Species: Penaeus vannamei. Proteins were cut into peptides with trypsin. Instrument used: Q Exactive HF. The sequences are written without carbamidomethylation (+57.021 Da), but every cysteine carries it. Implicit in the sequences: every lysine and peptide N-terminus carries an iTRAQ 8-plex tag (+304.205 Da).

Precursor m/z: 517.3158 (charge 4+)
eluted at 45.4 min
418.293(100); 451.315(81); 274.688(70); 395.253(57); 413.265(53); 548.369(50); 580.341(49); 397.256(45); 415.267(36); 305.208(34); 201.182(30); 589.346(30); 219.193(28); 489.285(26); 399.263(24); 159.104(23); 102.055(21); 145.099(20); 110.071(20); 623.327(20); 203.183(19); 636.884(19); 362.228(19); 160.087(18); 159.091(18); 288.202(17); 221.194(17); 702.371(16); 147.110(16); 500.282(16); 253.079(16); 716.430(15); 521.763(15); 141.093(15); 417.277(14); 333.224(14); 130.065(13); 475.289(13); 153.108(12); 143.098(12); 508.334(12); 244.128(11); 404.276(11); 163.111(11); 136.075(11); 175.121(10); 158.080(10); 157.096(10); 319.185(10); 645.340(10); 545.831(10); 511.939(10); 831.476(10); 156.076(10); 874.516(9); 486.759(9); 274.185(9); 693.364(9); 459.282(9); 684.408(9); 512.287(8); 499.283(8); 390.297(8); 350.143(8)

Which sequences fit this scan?
IPLPDHISIVEPK (prob. 0.98)

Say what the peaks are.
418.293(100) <b1>; 451.315(81) <y1>; 274.688(70) <y2++>; 395.253(57) <unknown>; 413.265(53) <unknown>; 548.369(50) <y2>; 580.341(49) <b8-H2O++>; 397.256(45) <unknown>; 415.267(36) <unknown>; 305.208(34) <tag ion>; 201.182(30) <unknown>; 589.346(30) <b8++>; 219.193(28) <unknown>; 489.285(26) <b6++>; 399.263(24) <unknown>; 159.104(23) <unknown>; 102.055(21) <imm. E>; 145.099(20) <unknown>; 110.071(20) <imm. H>; 623.327(20) <unknown>; 203.183(19) <unknown>; 636.884(19) <b9-H2O++>; 362.228(19) <unknown>; 160.087(18) <unknown>; 159.091(18) <unknown>; 288.202(17) <unknown>; 221.194(17) <unknown>; 702.371(16) <unknown>; 147.110(16) <unknown>; 500.282(16) <unknown>; 253.079(16) <unknown>; 716.430(15) <unknown>; 521.763(15) <unknown>; 141.093(15) <unknown>; 417.277(14) <unknown>; 333.224(14) <unknown>; 130.065(13) <unknown>; 475.289(13) <unknown>; 153.108(12) <unknown>; 143.098(12) <unknown>; 508.334(12) <unknown>; 244.128(11) <unknown>; 404.276(11) <unknown>; 163.111(11) <unknown>; 136.075(11) <unknown>; 175.121(10) <unknown>; 158.080(10) <unknown>; 157.096(10) <unknown>; 319.185(10) <unknown>; 645.340(10) <unknown>; 545.831(10) <b7++>; 511.939(10) <unknown>; 831.476(10) <unknown>; 156.076(10) <unknown>; 874.516(9) <unknown>; 486.759(9) <unknown>; 274.185(9) <unknown>; 693.364(9) <unknown>; 459.282(9) <unknown>; 684.408(9) <unknown>; 512.287(8) <unknown>; 499.283(8) <unknown>; 390.297(8) <a1>; 350.143(8) <int PDH>

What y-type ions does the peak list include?
y1 and y2.